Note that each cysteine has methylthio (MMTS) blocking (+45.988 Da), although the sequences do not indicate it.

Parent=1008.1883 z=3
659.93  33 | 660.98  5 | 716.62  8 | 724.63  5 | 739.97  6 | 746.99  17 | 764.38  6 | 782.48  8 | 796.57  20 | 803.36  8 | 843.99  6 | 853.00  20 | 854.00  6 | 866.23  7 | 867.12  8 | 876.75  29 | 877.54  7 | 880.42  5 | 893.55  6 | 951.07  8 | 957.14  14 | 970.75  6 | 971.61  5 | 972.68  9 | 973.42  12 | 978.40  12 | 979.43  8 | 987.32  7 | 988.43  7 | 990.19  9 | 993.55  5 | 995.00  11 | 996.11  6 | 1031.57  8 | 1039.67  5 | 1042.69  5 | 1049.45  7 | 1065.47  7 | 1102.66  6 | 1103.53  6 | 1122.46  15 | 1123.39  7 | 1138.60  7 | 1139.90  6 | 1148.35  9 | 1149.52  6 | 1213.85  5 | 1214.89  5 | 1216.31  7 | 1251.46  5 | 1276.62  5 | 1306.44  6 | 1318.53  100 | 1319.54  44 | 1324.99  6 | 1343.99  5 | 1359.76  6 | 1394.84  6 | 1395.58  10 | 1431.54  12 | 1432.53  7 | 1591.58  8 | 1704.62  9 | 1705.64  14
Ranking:
1) LTYKEEDVAWADAVIPVGGDGTFLVAASK (confidence 90%)
Formula: C138H212N32O44
Monoisotopic mass: 3021.5335 Da
Precursor mass error: +3.2 ppm
Bond coverage: 10 of 28
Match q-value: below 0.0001
Precursor neutral mass: 3021.543 Da
Interpreted peaks: y9 at 893.55, y12 at 1122.46, y14 at 1318.53, y14^2 at 659.93, y15 at 1431.54, y20^2 at 987.32, b6 at 764.38, b8 at 978.40, b9 at 1049.45, b11 at 1306.44, b13^2 at 746.99, b14 at 1591.58, b14^2 at 796.57, b15 at 1704.62, b15^2 at 853.00, b17^2 at 951.07, b26^2 at 1359.76, b27^2 or y27-18^2 at 1395.58, y12 iso1 at 1123.39, y14 iso1 at 1319.54, y15 iso1 at 1432.53

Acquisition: The sample material stems from Bemisia tabaci. Protein digestion was performed with trypsin. Analysis was carried out on LTQ Orbitrap Velos. Fragment m/z values are accurate only to about 0.5.